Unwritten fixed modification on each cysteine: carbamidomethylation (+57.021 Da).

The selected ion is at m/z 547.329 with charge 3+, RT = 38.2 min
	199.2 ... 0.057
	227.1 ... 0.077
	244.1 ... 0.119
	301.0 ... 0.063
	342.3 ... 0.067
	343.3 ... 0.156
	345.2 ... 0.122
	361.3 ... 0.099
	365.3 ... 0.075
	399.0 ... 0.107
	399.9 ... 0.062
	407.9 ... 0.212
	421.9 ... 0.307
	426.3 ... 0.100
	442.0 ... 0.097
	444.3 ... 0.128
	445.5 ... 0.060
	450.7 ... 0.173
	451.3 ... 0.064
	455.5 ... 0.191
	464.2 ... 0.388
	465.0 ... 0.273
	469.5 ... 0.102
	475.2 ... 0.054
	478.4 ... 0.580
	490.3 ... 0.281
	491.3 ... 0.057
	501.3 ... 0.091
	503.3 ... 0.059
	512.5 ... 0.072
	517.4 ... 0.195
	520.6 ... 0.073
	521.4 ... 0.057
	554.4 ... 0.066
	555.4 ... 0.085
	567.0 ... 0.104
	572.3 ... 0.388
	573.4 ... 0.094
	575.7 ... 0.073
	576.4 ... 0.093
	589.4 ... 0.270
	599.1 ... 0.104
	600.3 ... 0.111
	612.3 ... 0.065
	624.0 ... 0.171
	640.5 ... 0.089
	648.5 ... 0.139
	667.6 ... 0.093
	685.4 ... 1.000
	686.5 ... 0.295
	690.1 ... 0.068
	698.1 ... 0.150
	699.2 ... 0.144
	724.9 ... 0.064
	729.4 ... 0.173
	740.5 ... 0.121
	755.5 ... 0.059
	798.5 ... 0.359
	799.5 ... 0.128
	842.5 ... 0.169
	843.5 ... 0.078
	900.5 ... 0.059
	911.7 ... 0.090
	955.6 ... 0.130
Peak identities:
345.2  y3
444.3  y4
572.3  y5
685.4  y6
343.3  y6(2+)
798.5  y7
911.7  y8
501.3  b4
600.3  b5
729.4  b6
365.3  b6(2+)
842.5  b7
421.9  b7(2+)
955.6  b8
478.4  b8(2+)
599.1  b10(2+)
648.5  b11(2+)
554.4  y5-H2O
469.5  b8-H2O(2+)
244.1  y2 or b2
573.4  y5+i
686.5  y6+i
799.5  y7+i
843.5  b7+i
Plausible peptides:
* SRKEVELIIQVTPK | 0.99
Modifications: none; Chemical formula: C73H130N20O22; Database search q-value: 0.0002; Protein match: Vascular cell adhesion protein 1 (VCAM1, P19320); Species: Homo sapiens; Measured neutral mass: 1638.965 Da; Order not fixed by the main ion series: S1-E4, T12-K14

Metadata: Taxonomy: Homo sapiens. Affinity-purified serum proteins reduced (DTT), alkylated (iodoacetamide), trypsin-digested in solution, desalted on UltraMicroSpin columns, analysed by LC-MS/MS on an LTQ-Orbitrap Velos Pro. Peptides were generated by digestion with trypsin. MS/MS on LTQ Orbitrap Velos, fragmentation by CID. MS2 resolution: low (0.5 m/z tolerance).